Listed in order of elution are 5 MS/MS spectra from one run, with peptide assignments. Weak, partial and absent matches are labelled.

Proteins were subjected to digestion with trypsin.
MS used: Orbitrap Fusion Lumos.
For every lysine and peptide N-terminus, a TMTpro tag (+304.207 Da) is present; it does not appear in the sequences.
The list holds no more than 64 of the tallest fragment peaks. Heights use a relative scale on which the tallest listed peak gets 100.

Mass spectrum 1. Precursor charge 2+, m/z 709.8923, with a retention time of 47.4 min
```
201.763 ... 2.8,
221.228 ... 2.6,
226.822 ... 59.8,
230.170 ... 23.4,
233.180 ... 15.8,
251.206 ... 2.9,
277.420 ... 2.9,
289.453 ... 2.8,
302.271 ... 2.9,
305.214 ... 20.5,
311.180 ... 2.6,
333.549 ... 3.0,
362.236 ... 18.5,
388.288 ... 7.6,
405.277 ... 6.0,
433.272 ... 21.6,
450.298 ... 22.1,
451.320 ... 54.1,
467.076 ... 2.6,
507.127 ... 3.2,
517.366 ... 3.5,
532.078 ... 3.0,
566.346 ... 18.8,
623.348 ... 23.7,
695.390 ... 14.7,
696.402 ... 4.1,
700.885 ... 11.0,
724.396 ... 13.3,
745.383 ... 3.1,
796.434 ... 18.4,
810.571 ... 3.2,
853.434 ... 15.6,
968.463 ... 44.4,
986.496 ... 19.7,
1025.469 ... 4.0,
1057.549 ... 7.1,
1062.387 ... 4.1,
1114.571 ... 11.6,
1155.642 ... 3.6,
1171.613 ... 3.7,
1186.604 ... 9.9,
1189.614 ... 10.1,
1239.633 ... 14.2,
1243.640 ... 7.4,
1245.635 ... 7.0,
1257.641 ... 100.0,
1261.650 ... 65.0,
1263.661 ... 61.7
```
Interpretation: GAW[+3.9949]TEDK (confidence 90%)
Modifications: oxidation to kynurenine on W3
Error: +0.1 ppm
Protein: Porin (Bd0459, Q6MQK7)
Taxon: Bdellovibrio bacteriovorus
Neutral mass: 1417.770 Da
Annotation:
```
201.763 ... 2.8 "none",
221.228 ... 2.6 "none",
226.822 ... 59.8 "none",
230.170 ... 23.4 "none",
233.180 ... 15.8 "none",
251.206 ... 2.9 "none",
277.420 ... 2.9 "none",
289.453 ... 2.8 "none",
302.271 ... 2.9 "none",
305.214 ... 20.5 "cleaved tag",
311.180 ... 2.6 "none",
333.549 ... 3.0 "none",
362.236 ... 18.5 "b1",
388.288 ... 7.6 "none",
405.277 ... 6.0 "a2",
433.272 ... 21.6 "b2",
450.298 ... 22.1 "none",
451.320 ... 54.1 "y1",
467.076 ... 2.6 "none",
507.127 ... 3.2 "none",
517.366 ... 3.5 "none",
532.078 ... 3.0 "none",
566.346 ... 18.8 "y2",
623.348 ... 23.7 "b3",
695.390 ... 14.7 "y3",
696.402 ... 4.1 "a4",
700.885 ... 11.0 "parent-H2O++",
724.396 ... 13.3 "b4",
745.383 ... 3.1 "none",
796.434 ... 18.4 "y4",
810.571 ... 3.2 "none",
853.434 ... 15.6 "b5",
968.463 ... 44.4 "b6",
986.496 ... 19.7 "none",
1025.469 ... 4.0 "none",
1057.549 ... 7.1 "y6",
1062.387 ... 4.1 "none",
1114.571 ... 11.6 "none",
1155.642 ... 3.6 "none",
1171.613 ... 3.7 "none",
1186.604 ... 9.9 "none",
1189.614 ... 10.1 "none",
1239.633 ... 14.2 "none",
1243.640 ... 7.4 "none",
1245.635 ... 7.0 "none",
1257.641 ... 100.0 "none",
1261.650 ... 65.0 "none",
1263.661 ... 61.7 "none"
```

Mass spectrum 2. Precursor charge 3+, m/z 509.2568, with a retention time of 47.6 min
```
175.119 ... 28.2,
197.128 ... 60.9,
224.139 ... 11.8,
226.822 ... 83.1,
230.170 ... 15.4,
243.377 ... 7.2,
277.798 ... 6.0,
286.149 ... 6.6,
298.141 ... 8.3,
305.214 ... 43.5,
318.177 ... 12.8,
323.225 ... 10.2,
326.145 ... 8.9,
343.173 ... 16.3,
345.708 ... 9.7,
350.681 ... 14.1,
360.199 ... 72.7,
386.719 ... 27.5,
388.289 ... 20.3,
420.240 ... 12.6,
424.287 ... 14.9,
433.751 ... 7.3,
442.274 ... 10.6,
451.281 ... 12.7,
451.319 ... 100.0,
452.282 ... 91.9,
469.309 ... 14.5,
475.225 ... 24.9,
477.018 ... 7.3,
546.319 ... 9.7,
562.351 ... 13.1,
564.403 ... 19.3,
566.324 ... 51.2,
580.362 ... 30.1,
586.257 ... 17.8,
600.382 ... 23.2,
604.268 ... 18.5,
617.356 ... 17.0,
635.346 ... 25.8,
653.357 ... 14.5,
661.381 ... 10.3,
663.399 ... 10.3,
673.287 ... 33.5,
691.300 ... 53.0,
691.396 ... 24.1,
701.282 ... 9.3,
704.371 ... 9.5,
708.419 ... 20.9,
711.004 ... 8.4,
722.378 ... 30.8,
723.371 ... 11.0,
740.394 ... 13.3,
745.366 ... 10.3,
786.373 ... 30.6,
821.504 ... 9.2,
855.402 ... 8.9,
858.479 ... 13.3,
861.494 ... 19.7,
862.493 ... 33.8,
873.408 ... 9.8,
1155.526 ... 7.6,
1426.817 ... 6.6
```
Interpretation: FNSS[-18.0106]LSEDGQR (confidence 60%) or FNSSLS[-18.0106]EDGQR (confidence 10%) or FNS[-18.0106]SLSEDGQR (confidence 5%)
Neutral mass: 1524.749 Da
Annotation (best match):
```
175.119 ... 28.2 "y1",
197.128 ... 60.9 "none",
224.139 ... 11.8 "none",
226.822 ... 83.1 "none",
230.170 ... 15.4 "none",
243.377 ... 7.2 "none",
277.798 ... 6.0 "none",
286.149 ... 6.6 "y2-NH3",
298.141 ... 8.3 "none",
305.214 ... 43.5 "cleaved tag",
318.177 ... 12.8 "none",
323.225 ... 10.2 "none",
326.145 ... 8.9 "none",
343.173 ... 16.3 "y3-NH3",
345.708 ... 9.7 "none",
350.681 ... 14.1 "none",
360.199 ... 72.7 "y3",
386.719 ... 27.5 "none",
388.289 ... 20.3 "none",
420.240 ... 12.6 "none",
424.287 ... 14.9 "a1",
433.751 ... 7.3 "none",
442.274 ... 10.6 "none",
451.281 ... 12.7 "none",
451.319 ... 100.0 "none",
452.282 ... 91.9 "b1",
469.309 ... 14.5 "none",
475.225 ... 24.9 "y4",
477.018 ... 7.3 "none",
546.319 ... 9.7 "none",
562.351 ... 13.1 "none",
564.403 ... 19.3 "none",
566.324 ... 51.2 "b2",
580.362 ... 30.1 "none",
586.257 ... 17.8 "y5-H2O",
600.382 ... 23.2 "none",
604.268 ... 18.5 "y5",
617.356 ... 17.0 "none",
635.346 ... 25.8 "b3-H2O",
653.357 ... 14.5 "b3",
661.381 ... 10.3 "none",
663.399 ... 10.3 "none",
673.287 ... 33.5 "y6-H2O",
691.300 ... 53.0 "y6",
691.396 ... 24.1 "none",
701.282 ... 9.3 "none",
704.371 ... 9.5 "b4-H2O",
708.419 ... 20.9 "none",
711.004 ... 8.4 "none",
722.378 ... 30.8 "b4",
723.371 ... 11.0 "none",
740.394 ... 13.3 "none",
745.366 ... 10.3 "none",
786.373 ... 30.6 "y7-H2O",
821.504 ... 9.2 "none",
855.402 ... 8.9 "y8-H2O",
858.479 ... 13.3 "none",
861.494 ... 19.7 "none",
862.493 ... 33.8 "none",
873.408 ... 9.8 "y8",
1155.526 ... 7.6 "none",
1426.817 ... 6.6 "none"
```

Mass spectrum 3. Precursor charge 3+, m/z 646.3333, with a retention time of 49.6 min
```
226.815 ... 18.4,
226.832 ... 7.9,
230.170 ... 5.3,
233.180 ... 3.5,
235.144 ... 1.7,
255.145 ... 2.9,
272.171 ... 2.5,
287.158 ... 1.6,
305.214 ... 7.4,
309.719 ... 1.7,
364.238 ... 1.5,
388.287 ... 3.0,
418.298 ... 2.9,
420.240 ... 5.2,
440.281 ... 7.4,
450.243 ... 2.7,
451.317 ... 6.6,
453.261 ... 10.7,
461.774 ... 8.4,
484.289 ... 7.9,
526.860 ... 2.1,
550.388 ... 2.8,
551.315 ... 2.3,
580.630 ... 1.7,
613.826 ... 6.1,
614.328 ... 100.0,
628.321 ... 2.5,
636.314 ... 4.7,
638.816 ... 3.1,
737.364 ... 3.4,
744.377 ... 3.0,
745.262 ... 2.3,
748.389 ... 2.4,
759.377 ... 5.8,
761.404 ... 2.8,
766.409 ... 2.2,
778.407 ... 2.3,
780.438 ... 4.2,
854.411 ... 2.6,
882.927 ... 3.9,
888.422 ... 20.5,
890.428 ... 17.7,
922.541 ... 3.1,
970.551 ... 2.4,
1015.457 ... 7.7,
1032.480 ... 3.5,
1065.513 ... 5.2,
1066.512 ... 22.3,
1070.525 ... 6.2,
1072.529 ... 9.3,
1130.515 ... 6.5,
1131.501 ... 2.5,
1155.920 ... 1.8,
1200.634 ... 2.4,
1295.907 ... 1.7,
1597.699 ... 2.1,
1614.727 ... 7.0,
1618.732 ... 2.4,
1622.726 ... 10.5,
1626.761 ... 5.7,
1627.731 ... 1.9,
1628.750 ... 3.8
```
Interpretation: DSETYDW[+31.9898]KPR (confidence 40%)
Neutral mass: 1935.978 Da
Annotation:
```
226.815 ... 18.4 "none",
226.832 ... 7.9 "none",
230.170 ... 5.3 "none",
233.180 ... 3.5 "none",
235.144 ... 1.7 "none",
255.145 ... 2.9 "y2-NH3",
272.171 ... 2.5 "y2",
287.158 ... 1.6 "none",
305.214 ... 7.4 "cleaved tag",
309.719 ... 1.7 "none",
364.238 ... 1.5 "none",
388.287 ... 3.0 "none",
418.298 ... 2.9 "none",
420.240 ... 5.2 "b1",
440.281 ... 7.4 "none",
450.243 ... 2.7 "none",
451.317 ... 6.6 "none",
453.261 ... 10.7 "y4-NH3++",
461.774 ... 8.4 "y4++",
484.289 ... 7.9 "none",
526.860 ... 2.1 "none",
550.388 ... 2.8 "none",
551.315 ... 2.3 "none",
580.630 ... 1.7 "none",
613.826 ... 6.1 "none",
614.328 ... 100.0 "none",
628.321 ... 2.5 "none",
636.314 ... 4.7 "b3",
638.816 ... 3.1 "none",
737.364 ... 3.4 "b4",
744.377 ... 3.0 "none",
745.262 ... 2.3 "none",
748.389 ... 2.4 "none",
759.377 ... 5.8 "y9++",
761.404 ... 2.8 "none",
766.409 ... 2.2 "none",
778.407 ... 2.3 "none",
780.438 ... 4.2 "none",
854.411 ... 2.6 "none",
882.927 ... 3.9 "none",
888.422 ... 20.5 "none",
890.428 ... 17.7 "none",
922.541 ... 3.1 "y4",
970.551 ... 2.4 "none",
1015.457 ... 7.7 "b6",
1032.480 ... 3.5 "none",
1065.513 ... 5.2 "none",
1066.512 ... 22.3 "none",
1070.525 ... 6.2 "none",
1072.529 ... 9.3 "none",
1130.515 ... 6.5 "none",
1131.501 ... 2.5 "none",
1155.920 ... 1.8 "none",
1200.634 ... 2.4 "y6",
1295.907 ... 1.7 "none",
1597.699 ... 2.1 "none",
1614.727 ... 7.0 "none",
1618.732 ... 2.4 "none",
1622.726 ... 10.5 "none",
1626.761 ... 5.7 "none",
1627.731 ... 1.9 "none",
1628.750 ... 3.8 "none"
```

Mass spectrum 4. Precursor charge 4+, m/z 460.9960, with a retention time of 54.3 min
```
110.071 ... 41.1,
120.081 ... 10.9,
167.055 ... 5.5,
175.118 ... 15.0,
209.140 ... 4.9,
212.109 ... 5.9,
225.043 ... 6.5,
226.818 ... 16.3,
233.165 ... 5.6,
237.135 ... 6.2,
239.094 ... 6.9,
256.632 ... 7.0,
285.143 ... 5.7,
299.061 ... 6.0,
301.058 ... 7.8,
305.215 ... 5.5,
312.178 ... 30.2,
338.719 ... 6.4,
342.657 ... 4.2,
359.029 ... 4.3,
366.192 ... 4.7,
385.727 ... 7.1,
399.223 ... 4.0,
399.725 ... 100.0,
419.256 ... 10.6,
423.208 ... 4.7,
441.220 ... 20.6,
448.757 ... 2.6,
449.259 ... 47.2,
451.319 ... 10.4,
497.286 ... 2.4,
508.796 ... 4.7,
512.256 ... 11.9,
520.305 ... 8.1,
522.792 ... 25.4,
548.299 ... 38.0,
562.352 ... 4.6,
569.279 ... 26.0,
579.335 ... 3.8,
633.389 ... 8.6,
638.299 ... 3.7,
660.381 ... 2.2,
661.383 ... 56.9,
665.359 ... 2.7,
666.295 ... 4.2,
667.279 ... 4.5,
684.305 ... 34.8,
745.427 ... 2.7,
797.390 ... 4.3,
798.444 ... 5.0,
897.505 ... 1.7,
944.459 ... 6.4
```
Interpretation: NEIHVFIN[+0.9840]GAEHR (confidence 99%)
Modifications: deamidation on N8
Error: -0.2 ppm
Protein: Xanthine dehydrogenase (xdhA, Q6MJY3)
Taxon: Bdellovibrio bacteriovorus
Neutral mass: 1839.955 Da
Annotation:
```
110.071 ... 41.1 "H immonium",
120.081 ... 10.9 "F immonium",
167.055 ... 5.5 "none",
175.118 ... 15.0 "y1",
209.140 ... 4.9 "internal HV-CO",
212.109 ... 5.9 "y3-H2O++",
225.043 ... 6.5 "none",
226.818 ... 16.3 "none",
233.165 ... 5.6 "none",
237.135 ... 6.2 "internal HV",
239.094 ... 6.9 "none",
256.632 ... 7.0 "y4++",
285.143 ... 5.7 "y5++",
299.061 ... 6.0 "none",
301.058 ... 7.8 "none",
305.215 ... 5.5 "cleaved tag",
312.178 ... 30.2 "y2",
338.719 ... 6.4 "none",
342.657 ... 4.2 "y6++",
359.029 ... 4.3 "none",
366.192 ... 4.7 "none",
385.727 ... 7.1 "none",
399.223 ... 4.0 "none",
399.725 ... 100.0 "b4++",
419.256 ... 10.6 "b1",
423.208 ... 4.7 "y3-H2O",
441.220 ... 20.6 "y3",
448.757 ... 2.6 "none",
449.259 ... 47.2 "b5++",
451.319 ... 10.4 "none",
497.286 ... 2.4 "internal IHVF",
508.796 ... 4.7 "none",
512.256 ... 11.9 "y4",
520.305 ... 8.1 "a2",
522.792 ... 25.4 "b6++",
548.299 ... 38.0 "b2",
562.352 ... 4.6 "none",
569.279 ... 26.0 "y5",
579.335 ... 3.8 "b7++",
633.389 ... 8.6 "a3",
638.299 ... 3.7 "none",
660.381 ... 2.2 "none",
661.383 ... 56.9 "b3",
665.359 ... 2.7 "b9++",
666.295 ... 4.2 "y6-H2O",
667.279 ... 4.5 "y6-NH3",
684.305 ... 34.8 "y6",
745.427 ... 2.7 "none",
797.390 ... 4.3 "y7",
798.444 ... 5.0 "b4",
897.505 ... 1.7 "b5",
944.459 ... 6.4 "y8"
```

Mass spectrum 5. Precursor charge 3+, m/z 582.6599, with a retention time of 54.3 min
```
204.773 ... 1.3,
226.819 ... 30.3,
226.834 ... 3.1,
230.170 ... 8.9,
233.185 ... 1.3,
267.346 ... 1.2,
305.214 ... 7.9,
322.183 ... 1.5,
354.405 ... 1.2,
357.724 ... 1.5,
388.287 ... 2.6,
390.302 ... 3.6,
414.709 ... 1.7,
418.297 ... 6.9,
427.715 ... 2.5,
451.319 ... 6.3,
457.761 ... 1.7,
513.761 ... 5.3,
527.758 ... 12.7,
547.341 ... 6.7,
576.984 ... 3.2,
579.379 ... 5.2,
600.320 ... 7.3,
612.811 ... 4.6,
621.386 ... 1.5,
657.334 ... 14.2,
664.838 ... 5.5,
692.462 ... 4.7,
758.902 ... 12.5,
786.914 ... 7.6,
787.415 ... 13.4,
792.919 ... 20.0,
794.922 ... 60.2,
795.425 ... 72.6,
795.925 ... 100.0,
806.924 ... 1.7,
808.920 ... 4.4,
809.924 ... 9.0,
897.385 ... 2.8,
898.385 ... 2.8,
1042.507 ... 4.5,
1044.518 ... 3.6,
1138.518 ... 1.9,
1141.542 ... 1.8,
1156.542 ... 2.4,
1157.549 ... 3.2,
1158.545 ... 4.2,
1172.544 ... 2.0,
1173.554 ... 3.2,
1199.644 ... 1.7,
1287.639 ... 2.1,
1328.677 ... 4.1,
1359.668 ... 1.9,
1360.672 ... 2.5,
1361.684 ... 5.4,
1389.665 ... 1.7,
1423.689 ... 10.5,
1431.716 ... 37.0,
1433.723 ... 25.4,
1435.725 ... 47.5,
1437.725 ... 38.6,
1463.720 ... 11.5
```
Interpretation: LEGNNAELGAK and a sodium ion in place of a proton (+21.982 Da), position not fixed by the fragments (confidence 40%)
Neutral mass: 1744.958 Da
Annotation:
```
204.773 ... 1.3 "none",
226.819 ... 30.3 "none",
226.834 ... 3.1 "none",
230.170 ... 8.9 "none",
233.185 ... 1.3 "none",
267.346 ... 1.2 "none",
305.214 ... 7.9 "cleaved tag",
322.183 ... 1.5 "none",
354.405 ... 1.2 "none",
357.724 ... 1.5 "none",
388.287 ... 2.6 "none",
390.302 ... 3.6 "a1",
414.709 ... 1.7 "none",
418.297 ... 6.9 "b1",
427.715 ... 2.5 "none",
451.319 ... 6.3 "y1",
457.761 ... 1.7 "y6++",
513.761 ... 5.3 "none",
527.758 ... 12.7 "none",
547.341 ... 6.7 "b2",
576.984 ... 3.2 "parent-NH3+++",
579.379 ... 5.2 "y3",
600.320 ... 7.3 "y9++",
612.811 ... 4.6 "none",
621.386 ... 1.5 "none",
657.334 ... 14.2 "none",
664.838 ... 5.5 "y10++",
692.462 ... 4.7 "y4",
758.902 ... 12.5 "none",
786.914 ... 7.6 "none",
787.415 ... 13.4 "none",
792.919 ... 20.0 "none",
794.922 ... 60.2 "none",
795.425 ... 72.6 "none",
795.925 ... 100.0 "none",
806.924 ... 1.7 "none",
808.920 ... 4.4 "none",
809.924 ... 9.0 "none",
897.385 ... 2.8 "none",
898.385 ... 2.8 "none",
1042.507 ... 4.5 "none",
1044.518 ... 3.6 "none",
1138.518 ... 1.9 "none",
1141.542 ... 1.8 "none",
1156.542 ... 2.4 "none",
1157.549 ... 3.2 "none",
1158.545 ... 4.2 "none",
1172.544 ... 2.0 "none",
1173.554 ... 3.2 "none",
1199.644 ... 1.7 "y9",
1287.639 ... 2.1 "none",
1328.677 ... 4.1 "y10",
1359.668 ... 1.9 "none",
1360.672 ... 2.5 "none",
1361.684 ... 5.4 "none",
1389.665 ... 1.7 "none",
1423.689 ... 10.5 "none",
1431.716 ... 37.0 "none",
1433.723 ... 25.4 "none",
1435.725 ... 47.5 "none",
1437.725 ... 38.6 "none",
1463.720 ... 11.5 "none"
```